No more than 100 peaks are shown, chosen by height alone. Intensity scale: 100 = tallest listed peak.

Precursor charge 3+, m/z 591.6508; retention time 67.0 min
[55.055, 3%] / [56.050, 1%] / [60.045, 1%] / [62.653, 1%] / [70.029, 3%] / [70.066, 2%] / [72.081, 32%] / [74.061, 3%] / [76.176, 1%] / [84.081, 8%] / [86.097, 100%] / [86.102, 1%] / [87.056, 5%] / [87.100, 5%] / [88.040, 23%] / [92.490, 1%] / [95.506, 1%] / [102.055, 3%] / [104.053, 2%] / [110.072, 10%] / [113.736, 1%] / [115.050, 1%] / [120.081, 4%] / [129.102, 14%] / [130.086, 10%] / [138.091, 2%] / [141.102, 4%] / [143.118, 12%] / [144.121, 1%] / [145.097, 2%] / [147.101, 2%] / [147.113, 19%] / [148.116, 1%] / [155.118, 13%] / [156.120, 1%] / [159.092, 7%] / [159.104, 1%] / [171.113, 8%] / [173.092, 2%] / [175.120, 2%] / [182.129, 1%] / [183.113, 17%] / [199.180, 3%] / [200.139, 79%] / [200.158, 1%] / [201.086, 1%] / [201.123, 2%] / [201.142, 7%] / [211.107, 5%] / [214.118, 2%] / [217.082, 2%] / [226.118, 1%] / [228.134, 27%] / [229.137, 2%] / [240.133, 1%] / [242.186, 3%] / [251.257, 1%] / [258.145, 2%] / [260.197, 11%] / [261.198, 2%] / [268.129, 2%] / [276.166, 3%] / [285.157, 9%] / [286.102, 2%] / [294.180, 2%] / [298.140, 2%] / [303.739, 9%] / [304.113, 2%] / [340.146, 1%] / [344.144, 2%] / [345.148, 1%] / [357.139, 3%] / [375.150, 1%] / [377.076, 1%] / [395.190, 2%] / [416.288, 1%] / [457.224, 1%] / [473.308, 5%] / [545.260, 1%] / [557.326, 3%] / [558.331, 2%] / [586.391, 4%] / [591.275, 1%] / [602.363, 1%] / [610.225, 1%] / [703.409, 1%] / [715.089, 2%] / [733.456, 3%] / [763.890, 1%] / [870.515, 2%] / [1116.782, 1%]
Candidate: NLGLSDTAMHFLGGVLK
How sure: 99%
Molecular formula: C79H129N21O23S
Share of listed intensity explained: 80%
Cleavages seen: 9 of 16
Organism: Fructobacillus tropaeoli
Neutral mass: 1771.931 Da
Stretches of unproven order: N1-L2, L4-M9, G14-V15
Interpreted peaks: 86.10 -> imm. L/I, 200.14 -> a2, 72.08 -> imm. V, 228.13 -> b2, 88.04 -> imm. D, 147.11 -> y1, 183.11 -> internal LS-18, 129.10 -> y1-18, 143.12 -> internal LG-28, 260.20 -> y2, 110.07 -> imm. H, 130.09 -> y1-17, 285.16 -> b3, 84.08 -> imm. K-17, 171.11 -> internal LG, 473.31 -> y5, 87.06 -> a1, 87.10 -> imm. L/I iso1, 211.11 -> b2-17, 120.08 -> imm. F, 586.39 -> y6, 733.46 -> y7, 242.19 -> y2-18, 74.06 -> y1^2+, 258.15 -> internal GLS, 173.09 -> internal TA, 304.11 -> internal SDT, 201.12 -> internal LS, 104.05 -> imm. M, 229.14 -> b2 iso1, 145.10 -> internal TA-28, 261.20 -> y2 iso1, 214.12 -> internal GGV, 217.08 -> internal DT, 286.10 -> internal SDT-18, 870.52 -> y8, 268.13 -> b3-17, 375.15 -> internal SDTA, 416.29 -> y4, 240.13 -> internal GLS-18, 144.12 -> internal LG-28 iso1, 60.05 -> imm. S, 340.15 -> internal AMH, 115.05 -> internal GG, 148.12 -> y1 iso1

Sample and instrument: Source organism: Fructobacillus tropaeoli. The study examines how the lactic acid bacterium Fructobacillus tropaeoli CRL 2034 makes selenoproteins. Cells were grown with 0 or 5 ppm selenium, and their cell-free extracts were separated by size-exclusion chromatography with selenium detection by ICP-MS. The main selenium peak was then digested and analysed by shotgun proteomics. The sample: strain: CRL 2034; material: cell-free extract; medium: MRSf; time: 24 h growth; extract: size-exclusion chromatography selenium peak fraction, trypsin digest. Protease used: trypsin. Instrument and fragmentation method: Q Exactive HF, HCD.